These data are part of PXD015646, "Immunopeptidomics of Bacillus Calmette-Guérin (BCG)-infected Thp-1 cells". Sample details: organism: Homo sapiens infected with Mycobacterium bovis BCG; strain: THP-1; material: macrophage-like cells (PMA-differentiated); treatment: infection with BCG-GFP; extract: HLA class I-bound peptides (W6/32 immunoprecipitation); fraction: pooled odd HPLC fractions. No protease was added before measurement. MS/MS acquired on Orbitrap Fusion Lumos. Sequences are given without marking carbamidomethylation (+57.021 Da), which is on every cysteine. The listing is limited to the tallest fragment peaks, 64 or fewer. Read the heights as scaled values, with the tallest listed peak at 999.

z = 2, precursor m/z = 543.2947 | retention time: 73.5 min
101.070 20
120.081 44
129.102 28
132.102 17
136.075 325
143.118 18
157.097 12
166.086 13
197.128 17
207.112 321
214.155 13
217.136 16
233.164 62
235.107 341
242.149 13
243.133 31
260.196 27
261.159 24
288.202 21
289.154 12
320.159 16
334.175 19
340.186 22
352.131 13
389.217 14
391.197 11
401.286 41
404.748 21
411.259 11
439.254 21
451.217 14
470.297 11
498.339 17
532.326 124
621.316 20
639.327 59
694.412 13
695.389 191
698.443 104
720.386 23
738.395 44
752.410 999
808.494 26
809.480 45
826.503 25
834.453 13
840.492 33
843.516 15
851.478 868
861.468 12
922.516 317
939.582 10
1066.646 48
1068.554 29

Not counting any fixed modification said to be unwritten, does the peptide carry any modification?
No modification to report.

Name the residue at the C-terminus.
L/I = leucine or isoleucine.

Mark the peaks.
y_1	132.10
y_2	288.20
y_3	401.29
y_4	532.33
y_5	695.39
y_6	752.41
y_7	851.48
y_8	922.52
b_2	235.11
b_3	334.18
b_4	391.20
y_7-NH3	834.45
a_2	207.11
int(VG-CO)	129.10
int(VG)	157.10
int(VGY)	320.16
int(GYM)	352.13
imm Y	136.08

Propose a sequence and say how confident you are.
YAVGYMLRL
Estimated probability: 0.99
Further peaks fit a co-eluting peptide: FLQPELVKL (2+), giving y_2 260.20, b_2 261.16, b_3 389.22, y_6 698.44, y_7 826.50, y_8 939.58